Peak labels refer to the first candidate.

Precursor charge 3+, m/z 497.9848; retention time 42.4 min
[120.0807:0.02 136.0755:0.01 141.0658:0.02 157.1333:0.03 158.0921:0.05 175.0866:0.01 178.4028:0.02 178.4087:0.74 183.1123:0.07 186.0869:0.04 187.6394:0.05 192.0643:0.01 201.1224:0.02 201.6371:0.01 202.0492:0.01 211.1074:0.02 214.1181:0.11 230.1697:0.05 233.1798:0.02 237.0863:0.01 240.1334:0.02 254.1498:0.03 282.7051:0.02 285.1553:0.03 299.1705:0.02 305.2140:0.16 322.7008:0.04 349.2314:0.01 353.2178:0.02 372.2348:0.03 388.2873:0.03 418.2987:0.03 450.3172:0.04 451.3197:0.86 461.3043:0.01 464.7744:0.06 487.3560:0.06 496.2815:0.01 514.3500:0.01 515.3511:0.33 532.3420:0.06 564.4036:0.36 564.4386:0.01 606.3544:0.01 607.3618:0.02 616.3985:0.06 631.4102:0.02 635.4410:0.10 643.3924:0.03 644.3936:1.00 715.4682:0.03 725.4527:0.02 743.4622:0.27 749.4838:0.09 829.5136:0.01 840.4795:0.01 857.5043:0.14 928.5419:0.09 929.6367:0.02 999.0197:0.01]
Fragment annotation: y1 +K(tmtpro) 451.3197; y2 +I 564.4036; y2++ 282.7051; y3 +A 635.4410; y4 +N 749.4838; b2 +(tmtpro)-PL 515.3511; b3 +E 644.3936; b4 +V 743.4622; b5 +N 857.5043; b6 +A 928.5419; b4-H2O 725.4527; b5-NH3 840.4795; a2 487.3560; a3 616.3985; a4 715.4682; a5 829.5136; int. NA-CO 158.0921; int. NA 186.0869; int. VN 214.1181; int. VNA 285.1553; int. NAI 299.1705; intact tag 305.2140
Call: (tmtpro)-PLEVNAIK(tmtpro)
Assignment confidence: near certain
Modifications: a TMTpro tag on the N-terminus and a TMTpro tag on K8 | Elemental formula: C56[13C]14H120N12[15N]4O18 | Calculated monoisotopic mass: 1490.9318 Da | Mass error: +0.5 ppm | Taxon: Homo sapiens | Precursor neutral mass: 1490.933 Da

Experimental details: Organism of origin: Homo sapiens. Experimental condition: strain: HCT116; material: cell lysate; extract: soluble fraction after 48-58 °C heat gradient; multiplexed treatments: water control, O-acetyl-ADP-ribose, ADP-ribose, nicotinamide, NAD, AMP (1 mM each). The peptides come from proteins digested with trypsin. Tandem mass spectra were obtained on Orbitrap Fusion Lumos by means of HCD fragmentation.